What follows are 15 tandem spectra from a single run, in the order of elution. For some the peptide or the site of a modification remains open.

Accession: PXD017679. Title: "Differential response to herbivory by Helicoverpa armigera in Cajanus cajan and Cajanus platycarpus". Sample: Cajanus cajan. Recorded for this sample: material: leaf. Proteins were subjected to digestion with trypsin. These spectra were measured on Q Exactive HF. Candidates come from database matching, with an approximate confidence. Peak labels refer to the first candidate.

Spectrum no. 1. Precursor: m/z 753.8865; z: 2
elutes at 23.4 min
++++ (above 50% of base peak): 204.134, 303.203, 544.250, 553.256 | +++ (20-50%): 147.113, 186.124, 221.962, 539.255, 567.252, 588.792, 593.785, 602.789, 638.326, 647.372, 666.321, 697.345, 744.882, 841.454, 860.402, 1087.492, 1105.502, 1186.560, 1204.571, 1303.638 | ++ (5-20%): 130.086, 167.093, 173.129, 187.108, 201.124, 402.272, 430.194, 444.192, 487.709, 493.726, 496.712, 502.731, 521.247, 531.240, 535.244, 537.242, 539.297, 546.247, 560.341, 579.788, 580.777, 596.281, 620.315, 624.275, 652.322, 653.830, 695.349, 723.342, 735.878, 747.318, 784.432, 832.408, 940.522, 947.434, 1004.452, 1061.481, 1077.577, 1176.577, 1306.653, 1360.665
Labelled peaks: 204.134 (y2), 544.250 (b11-H2O++), 303.203 (y3), 553.256 (b11++), 602.789 (b12++), 841.454 (y8), 593.785 (b12-H2O++), 638.326 (a7), 1204.571 (b12), 860.402 (b8), 1303.638 (b13), 744.882 (parent-H2O++), 666.321 (b7), 1087.492 (b11-H2O), 647.372 (y7), 539.255 (a6), 1105.502 (b11), 1186.560 (b12-H2O), 147.113 (y1), 186.124 (y2-H2O), 697.345 (y14++), 567.252 (b6), 653.830 (y13++), 940.522 (y9), 947.434 (b9), 652.322 (b13++), 539.297 (y10++), 502.731 (b10++), 1004.452 (b10), 130.086 (y1-NH3), 402.272 (y4), 560.341 (y6), 1176.577 (a12), 832.408 (a8), 201.124 (b2), 173.129 (a2), 1077.577 (y10), 493.726 (b10-H2O++), 1360.665 (b14), 1306.653 (y13), 187.108 (y2-NH3), 430.194 (b5)
Likeliest peptide: LSGGDHVH[Carbamidomethyl]SGTVVGK (likely, 75%)

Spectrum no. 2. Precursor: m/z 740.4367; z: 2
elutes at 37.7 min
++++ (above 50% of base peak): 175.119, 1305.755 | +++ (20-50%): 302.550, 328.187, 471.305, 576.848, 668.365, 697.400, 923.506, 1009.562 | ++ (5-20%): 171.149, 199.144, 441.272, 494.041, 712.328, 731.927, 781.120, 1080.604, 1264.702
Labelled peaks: none made
Likeliest peptide: no peptide assigned

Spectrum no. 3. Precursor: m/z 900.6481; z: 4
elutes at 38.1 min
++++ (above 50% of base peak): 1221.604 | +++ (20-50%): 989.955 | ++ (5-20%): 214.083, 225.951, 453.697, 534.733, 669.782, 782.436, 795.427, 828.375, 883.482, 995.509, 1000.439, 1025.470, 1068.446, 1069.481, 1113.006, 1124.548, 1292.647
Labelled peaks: 1221.604 (y10), 989.955 (y19++), 1025.470 (y20++), 1292.647 (y11), 795.427 (y6), 995.509 (y8), 1068.446 (b12-H2O), 534.733 (b12-H2O++), 1124.548 (y9)
Likeliest peptide: IGQHMSGGSSGSSSGGSSAGGSQGGDQAPEAEYEEVKK selected as M+2 (possible, 60%)

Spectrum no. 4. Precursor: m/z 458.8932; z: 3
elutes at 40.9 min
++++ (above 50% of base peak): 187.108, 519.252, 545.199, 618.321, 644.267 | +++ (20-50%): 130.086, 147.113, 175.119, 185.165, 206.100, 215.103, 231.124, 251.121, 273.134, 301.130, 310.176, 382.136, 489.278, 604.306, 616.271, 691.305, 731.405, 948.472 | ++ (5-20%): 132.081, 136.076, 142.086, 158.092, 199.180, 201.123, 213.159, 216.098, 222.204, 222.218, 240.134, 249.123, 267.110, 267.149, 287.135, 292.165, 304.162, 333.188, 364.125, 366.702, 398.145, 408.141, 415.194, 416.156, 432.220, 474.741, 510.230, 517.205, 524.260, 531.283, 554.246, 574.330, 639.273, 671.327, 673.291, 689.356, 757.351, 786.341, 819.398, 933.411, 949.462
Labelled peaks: 519.252 (y4), 618.321 (y5), 187.108 (int(VS)), 545.199 (b4), 644.267 (b5), 251.121 (y4-H2O++), 175.119 (y1), 185.165 (int(VL-CO)), 616.271 (a5), 301.130 (b2), 731.405 (y6), 273.134 (a2), 398.145 (b3-H2O), 136.076 (imm(Y)), 757.351 (b6), 416.156 (b3), 432.220 (y3), 517.205 (a4), 158.092 (y1-NH3), 216.098 (int(SQ)), 213.159 (int(VL)), 287.135 (y2-NH3), 415.194 (y3-NH3), 408.141 (int(YDE)), 304.162 (y2)
Likeliest peptide: HYDEVLVSQQ[Deamidated]R (confident, 99%)

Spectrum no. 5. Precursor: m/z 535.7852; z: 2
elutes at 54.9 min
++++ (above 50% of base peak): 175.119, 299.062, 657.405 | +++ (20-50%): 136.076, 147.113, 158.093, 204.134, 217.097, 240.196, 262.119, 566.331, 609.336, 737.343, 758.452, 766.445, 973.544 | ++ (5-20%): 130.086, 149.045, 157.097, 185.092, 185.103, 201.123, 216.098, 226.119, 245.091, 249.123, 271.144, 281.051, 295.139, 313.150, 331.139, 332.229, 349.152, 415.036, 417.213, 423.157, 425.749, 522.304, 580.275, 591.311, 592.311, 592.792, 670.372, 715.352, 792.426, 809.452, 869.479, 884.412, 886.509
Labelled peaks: 204.134 (y2), 262.119 (b2), 147.113 (y1), 609.336 (y5), 130.086 (y1-NH3), 592.311 (y5-NH3), 331.139 (b3-H2O), 792.426 (y7-NH3), 245.091 (b2-NH3), 349.152 (b3), 522.304 (y4), 809.452 (y7)
Likeliest peptide: FNSISFK[Carbamyl]GK (likely, 65%)

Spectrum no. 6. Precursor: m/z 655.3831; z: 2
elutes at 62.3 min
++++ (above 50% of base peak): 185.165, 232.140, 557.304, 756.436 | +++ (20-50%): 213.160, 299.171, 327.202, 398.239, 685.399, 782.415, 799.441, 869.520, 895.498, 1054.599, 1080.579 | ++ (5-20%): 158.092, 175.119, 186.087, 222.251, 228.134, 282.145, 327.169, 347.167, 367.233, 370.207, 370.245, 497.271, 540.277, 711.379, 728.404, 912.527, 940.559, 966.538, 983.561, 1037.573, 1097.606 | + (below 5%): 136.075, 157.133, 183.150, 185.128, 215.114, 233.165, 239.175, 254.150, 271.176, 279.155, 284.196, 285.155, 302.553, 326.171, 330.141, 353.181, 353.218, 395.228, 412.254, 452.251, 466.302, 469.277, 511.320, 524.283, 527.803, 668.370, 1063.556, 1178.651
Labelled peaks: 557.304 (y5), 232.140 (y2), 185.165 (a2), 782.415 (y7-NH3), 799.441 (y7), 327.202 (b3), 299.171 (int(INA)), 398.239 (b4), 213.160 (b2), 895.498 (y8-NH3), 1080.579 (y10-NH3), 1097.606 (y10), 912.527 (y8), 728.404 (y6), 711.379 (y6-NH3), 158.092 (y1-NH3), 186.087 (int(NA)), 228.134 (int(IN)), 966.538 (y9-NH3), 370.207 (int(NALA)), 983.561 (y9), 175.119 (y1), 540.277 (y5-NH3), 370.245 (a4), 497.271 (int(K[Carbamyl]PID)), 347.167 (y3), 185.128 (int(AL)), 511.320 (b5), 157.133 (int(AL-CO)), 326.171 (int(PID)), 215.114 (y2-NH3), 330.141 (y3-NH3), 412.254 (int(INAL))
Likeliest peptide: VINALAK[Carbamyl]PIDGR (probable, 90%)

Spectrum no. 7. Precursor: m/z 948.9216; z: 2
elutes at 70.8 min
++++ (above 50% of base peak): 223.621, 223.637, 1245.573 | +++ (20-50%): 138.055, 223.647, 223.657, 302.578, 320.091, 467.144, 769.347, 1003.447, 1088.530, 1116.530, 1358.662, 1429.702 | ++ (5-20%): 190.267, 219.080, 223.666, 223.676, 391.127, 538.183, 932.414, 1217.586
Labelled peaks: 1245.573 (b11), 769.347 (b7), 1003.447 (b9), 467.144 (y4), 1116.530 (b10), 320.091 (int(M[Oxidation]GD)), 1088.530 (a10), 1358.662 (b12), 1429.702 (b13), 1217.586 (a11), 932.414 (b8), 219.080 (int(AM[Oxidation])), 538.183 (y5), 391.127 (int(AM[Oxidation]GD))
Likeliest peptide: GPVERDDYALELAM[Oxidation]GDE selected as M+1 (probable, 90%)

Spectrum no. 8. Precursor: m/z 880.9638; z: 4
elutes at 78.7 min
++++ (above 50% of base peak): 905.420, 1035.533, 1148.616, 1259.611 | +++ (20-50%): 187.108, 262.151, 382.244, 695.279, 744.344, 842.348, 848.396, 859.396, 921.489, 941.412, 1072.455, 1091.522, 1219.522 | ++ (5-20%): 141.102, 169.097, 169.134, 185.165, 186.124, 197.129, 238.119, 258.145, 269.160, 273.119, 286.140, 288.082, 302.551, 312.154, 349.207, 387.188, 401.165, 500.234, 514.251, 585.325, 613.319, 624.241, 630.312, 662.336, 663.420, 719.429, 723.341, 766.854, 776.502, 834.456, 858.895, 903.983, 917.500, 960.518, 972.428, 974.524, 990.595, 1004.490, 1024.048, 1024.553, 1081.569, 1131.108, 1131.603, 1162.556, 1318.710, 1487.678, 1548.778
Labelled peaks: 1259.611 (y13), 905.420 (y9), 1091.522 (y11), 187.108 (a2), 382.244 (int(PVGK)), 848.396 (y8), 630.312 (y13++), 903.983 (b17++), 662.336 (y6), 1024.553 (b19++), 1131.603 (b21++ M+1), 286.140 (int(GVE)), 1081.569 (b20++), 1004.490 (y10), 1162.556 (y12), 387.188 (y3-H2O), 258.145 (y2-H2O), 1131.108 (b21++), 960.518 (b18++), 312.154 (b3), 990.595 (b10)
Likeliest peptide: DVPVGKPIAITVEDEKDIQNVPASVGGETGVEEK selected as M+1 (probable, 90%)

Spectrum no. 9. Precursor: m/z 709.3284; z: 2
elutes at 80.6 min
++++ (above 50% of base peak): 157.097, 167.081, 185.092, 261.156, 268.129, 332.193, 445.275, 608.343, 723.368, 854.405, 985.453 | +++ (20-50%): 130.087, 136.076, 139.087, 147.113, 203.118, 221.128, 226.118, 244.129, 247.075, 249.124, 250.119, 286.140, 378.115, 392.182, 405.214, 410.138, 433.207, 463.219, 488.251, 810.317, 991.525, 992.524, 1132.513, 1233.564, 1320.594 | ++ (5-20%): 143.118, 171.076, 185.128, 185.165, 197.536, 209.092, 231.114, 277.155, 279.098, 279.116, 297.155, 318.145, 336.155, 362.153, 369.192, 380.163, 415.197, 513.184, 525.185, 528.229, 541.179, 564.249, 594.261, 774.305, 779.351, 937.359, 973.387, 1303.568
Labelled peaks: 157.097 (a2), 268.129 (b3-H2O), 261.156 (y2), 167.081 (b2-H2O), 985.453 (y8), 854.405 (y7), 332.193 (y3), 608.343 (y5), 185.092 (b2), 445.275 (y4), 723.368 (y6), 136.076 (imm(Y)), 244.129 (y2-NH3), 1320.594 (y11), 147.113 (y1), 410.138 (int(MDY)), 286.140 (b3), 1132.513 (y9), 221.128 (int(TF-CO)), 1233.564 (y10), 405.214 (a4), 392.182 (int(DYL)), 378.115 (int(MMD)), 130.087 (y1-NH3), 810.317 (b7), 249.124 (int(TF)), 433.207 (b4), 247.075 (int(MD)), 463.219 (int(DYLA)), 415.197 (b4-H2O), 279.098 (int(DY)), 279.116 (int(FM)), 380.163 (int(TFM)), 318.145 (int(STF-H2O)), 564.249 (b5), 336.155 (int(STF)), 277.155 (int(YL)), 362.153 (int(TFM-H2O)), 525.185 (int(FMMD)), 185.128 (int(LA)), 231.114 (int(TF-H2O)), 973.387 (b8), 541.179 (int(MMDY)), 1303.568 (y11-NH3)
Likeliest peptide: PSTFMMDYLANK (confident, 99%)

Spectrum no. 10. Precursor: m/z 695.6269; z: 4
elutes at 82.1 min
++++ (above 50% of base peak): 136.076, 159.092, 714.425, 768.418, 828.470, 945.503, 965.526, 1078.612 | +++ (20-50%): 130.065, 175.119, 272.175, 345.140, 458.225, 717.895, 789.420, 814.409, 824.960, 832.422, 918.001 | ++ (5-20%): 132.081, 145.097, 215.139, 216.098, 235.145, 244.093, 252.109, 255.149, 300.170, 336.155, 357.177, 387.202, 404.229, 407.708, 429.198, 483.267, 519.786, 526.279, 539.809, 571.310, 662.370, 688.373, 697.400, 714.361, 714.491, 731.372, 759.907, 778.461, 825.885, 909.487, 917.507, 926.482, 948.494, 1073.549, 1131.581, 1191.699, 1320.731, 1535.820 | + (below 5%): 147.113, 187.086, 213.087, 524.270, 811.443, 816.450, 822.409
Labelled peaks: 159.092 (imm(W)), 714.425 (y6), 965.526 (y8), 768.418 (y13++), 828.470 (y7), 945.503 (b8), 1078.612 (y9), 832.422 (b7), 918.001 (y15++), 814.409 (b7-H2O), 824.960 (y14++), 272.175 (int(IW-CO)), 458.225 (int(ITNE)), 345.140 (int(TNE)), 175.119 (y1), 717.895 (y12++), 1131.581 (b9), 483.267 (y8++), 429.198 (int(PSE[Methyl]T)), 404.229 (b3), 731.372 (b6), 216.098 (int(TN)), 244.093 (int(NE)), 909.487 (y15-NH3++), 300.170 (int(IW)), 1191.699 (y10), 1320.731 (y11), 539.809 (y9++), 357.177 (int(NEI)), 697.400 (y6-NH3), 759.907 (y13-NH3++), 948.494 (y8-NH3), 407.708 (b7-H2O++), 215.139 (int(TI)), 1535.820 (y13), 252.109 (int(HN)), 1073.549 (b18-NH3++), 387.202 (b3-NH3), 917.507 (a8), 816.450 (y14-NH3++), 811.443 (y7-NH3)
Likeliest peptide: KQFPSE[Methyl]TIWITNEIIHNPTVNKR (probable, 85%)

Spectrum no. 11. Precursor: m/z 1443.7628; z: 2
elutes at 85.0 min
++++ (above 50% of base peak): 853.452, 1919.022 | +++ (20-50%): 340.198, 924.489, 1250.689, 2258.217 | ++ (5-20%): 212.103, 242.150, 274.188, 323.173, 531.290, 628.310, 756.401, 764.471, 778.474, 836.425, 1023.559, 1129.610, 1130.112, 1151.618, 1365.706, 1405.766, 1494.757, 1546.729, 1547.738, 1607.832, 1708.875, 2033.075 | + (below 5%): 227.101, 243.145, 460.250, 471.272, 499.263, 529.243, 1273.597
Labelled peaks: 853.452 (y8), 1919.022 (y18), 924.489 (y9), 1250.689 (y12), 340.198 (int(PNK)), 2258.217 (y21), 1494.757 (y14), 1365.706 (y13), 1130.112 (y21++ M+1), 212.103 (int(PN)), 628.310 (b6), 1023.559 (y10), 242.150 (b3), 1151.618 (y11), 1129.610 (y21++), 2033.075 (b19), 836.425 (y8-NH3), 274.188 (y2), 756.401 (y7), 323.173 (int(PPQ)), 1607.832 (y15), 531.290 (y5), 1708.875 (y16), 460.250 (y4), 471.272 (a5), 227.101 (int(EP)), 499.263 (b5), 243.145 (int(NK))
Likeliest peptide: AAVAWEPNKPLTIEDVQVAPPQAGEVR selected as M+1 (confident, 99%)

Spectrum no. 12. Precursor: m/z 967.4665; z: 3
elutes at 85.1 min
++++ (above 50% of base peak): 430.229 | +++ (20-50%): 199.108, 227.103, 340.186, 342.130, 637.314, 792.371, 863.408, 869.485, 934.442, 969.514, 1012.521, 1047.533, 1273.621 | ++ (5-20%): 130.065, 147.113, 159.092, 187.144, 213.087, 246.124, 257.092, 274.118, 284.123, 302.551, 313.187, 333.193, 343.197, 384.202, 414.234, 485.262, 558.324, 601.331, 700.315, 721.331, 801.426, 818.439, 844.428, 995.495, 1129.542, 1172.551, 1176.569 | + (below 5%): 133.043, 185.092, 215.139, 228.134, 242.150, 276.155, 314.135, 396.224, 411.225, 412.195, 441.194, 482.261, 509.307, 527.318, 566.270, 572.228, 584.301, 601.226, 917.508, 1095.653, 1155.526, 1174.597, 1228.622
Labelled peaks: none made
Likeliest peptide: unassigned

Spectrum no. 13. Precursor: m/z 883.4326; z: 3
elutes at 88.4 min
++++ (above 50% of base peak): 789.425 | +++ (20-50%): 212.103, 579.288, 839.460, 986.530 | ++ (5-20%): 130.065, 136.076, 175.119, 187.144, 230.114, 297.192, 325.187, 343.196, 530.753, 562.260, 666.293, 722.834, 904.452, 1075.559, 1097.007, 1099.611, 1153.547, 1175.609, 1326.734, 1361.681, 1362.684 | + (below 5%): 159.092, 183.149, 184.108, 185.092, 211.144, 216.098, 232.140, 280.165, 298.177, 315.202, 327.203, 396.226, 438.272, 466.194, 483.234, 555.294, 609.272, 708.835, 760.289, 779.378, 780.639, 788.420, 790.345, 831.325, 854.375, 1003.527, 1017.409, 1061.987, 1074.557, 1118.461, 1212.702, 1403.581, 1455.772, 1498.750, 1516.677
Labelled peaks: 789.425 (y7), 212.103 (b3-H2O), 579.288 (y5), 325.187 (b4-H2O), 230.114 (b3), 1175.609 (y11), 904.452 (y8), 1362.684 (y12 M+1), 1361.681 (y12), 1075.559 (y10 M+1), 343.196 (b4), 562.260 (y5-NH3), 136.076 (imm(Y)), 175.119 (y1), 183.149 (int(PL-CO)), 185.092 (int(PS)), 1074.557 (y10), 280.165 (int(LPS-H2O)), 315.202 (a4), 1003.527 (y9), 159.092 (imm(W)), 211.144 (int(PL)), 216.098 (int(SQ)), 438.272 (b5-H2O), 232.140 (y2), 1498.750 (y13), 298.177 (int(LPS))
Likeliest peptide: GATIIASQDYEHWTAVDPLPSYGR selected as M+1 (probable, 95%)

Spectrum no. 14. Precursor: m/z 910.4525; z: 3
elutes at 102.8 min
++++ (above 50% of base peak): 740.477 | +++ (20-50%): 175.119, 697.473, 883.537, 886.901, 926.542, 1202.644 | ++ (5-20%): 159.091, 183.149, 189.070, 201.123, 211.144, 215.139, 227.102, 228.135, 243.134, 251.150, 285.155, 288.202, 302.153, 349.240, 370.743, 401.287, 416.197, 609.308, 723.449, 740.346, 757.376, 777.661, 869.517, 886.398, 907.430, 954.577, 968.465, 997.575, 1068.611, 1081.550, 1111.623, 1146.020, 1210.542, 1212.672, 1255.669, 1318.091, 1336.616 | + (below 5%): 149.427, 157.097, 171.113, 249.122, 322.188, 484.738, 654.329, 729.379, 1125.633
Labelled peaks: 740.477 (y6), 926.542 (y8), 175.119 (y1), 183.149 (int(PI-CO)), 401.287 (y3), 997.575 (y9), 370.743 (y6++), 1255.669 (y12), 243.134 (int(EL)), 723.449 (y6-NH3), 215.139 (int(EL-CO)), 416.197 (b4), 302.153 (b3), 757.376 (b7), 869.517 (y7), 740.346 (b7-NH3), 288.202 (y2), 189.070 (b2), 211.144 (int(PI)), 228.135 (int(IN)), 609.308 (b6-NH3), 285.155 (int(GIN)), 1111.623 (y10), 227.102 (int(EP)), 729.379 (a7), 171.113 (int(GI))
Likeliest peptide: MGINPIMMSAGELESGNAGEPAK[Carbamyl]LIR (probable, 90%)

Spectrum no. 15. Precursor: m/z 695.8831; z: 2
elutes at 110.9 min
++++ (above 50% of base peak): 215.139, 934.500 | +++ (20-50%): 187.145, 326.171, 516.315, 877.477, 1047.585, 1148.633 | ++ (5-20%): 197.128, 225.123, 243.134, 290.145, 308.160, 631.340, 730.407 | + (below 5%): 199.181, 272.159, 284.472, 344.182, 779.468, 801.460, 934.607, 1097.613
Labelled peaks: 934.500 (y8), 215.139 (a2), 1148.633 (y10), 516.315 (y4), 326.171 (b3-H2O), 1047.585 (y9), 877.477 (y7), 730.407 (y6), 631.340 (y5), 243.134 (b2), 225.123 (b2-H2O), 290.145 (y2), 272.159 (int(TLG)), 344.182 (b3)
Likeliest peptide: EITLGFVDLLRD (confident, 99%)